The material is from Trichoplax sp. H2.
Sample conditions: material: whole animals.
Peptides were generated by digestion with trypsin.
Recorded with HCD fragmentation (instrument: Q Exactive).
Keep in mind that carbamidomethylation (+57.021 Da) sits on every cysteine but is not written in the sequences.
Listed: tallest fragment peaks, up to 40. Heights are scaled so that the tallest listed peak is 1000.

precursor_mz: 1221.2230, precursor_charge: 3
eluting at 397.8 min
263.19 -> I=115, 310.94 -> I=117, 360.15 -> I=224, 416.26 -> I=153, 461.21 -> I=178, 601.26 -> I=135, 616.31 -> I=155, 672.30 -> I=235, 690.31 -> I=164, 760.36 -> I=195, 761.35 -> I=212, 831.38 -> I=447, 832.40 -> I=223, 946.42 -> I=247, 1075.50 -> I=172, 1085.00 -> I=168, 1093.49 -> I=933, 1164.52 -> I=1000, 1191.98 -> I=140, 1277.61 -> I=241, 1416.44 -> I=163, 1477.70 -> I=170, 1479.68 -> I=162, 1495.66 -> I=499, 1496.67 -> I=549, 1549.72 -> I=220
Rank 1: SENM[+15.9949]DKEYAGIAGIPDFTSAAAELAFDADNDIQR
Estimated probability: 90%
Lower-ranked matches: n/a
Modified residues: oxidation on M4
Formula: C156H237N41O59S
Calculated mass: 3660.6526 Da
Precursor error: -1.5 ppm
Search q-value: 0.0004
From protein: Aspartate aminotransferase, mitochondrial (TRIADDRAFT_63196, B3RIR4)
Residues whose order the peaks leave open: S1-I14, P15-A21, A22-E23, D29-D31, I32-R34
Assigned peaks: 1164.52 -> y10, 1093.49 -> y9, 1495.66 -> b14, 831.38 -> y7, 946.42 -> y8, 1277.61 -> y11, 360.15 -> int. PDF, 760.36 -> y6, 1075.50 -> y9-H2O, 1477.70 -> y13, 416.26 -> y3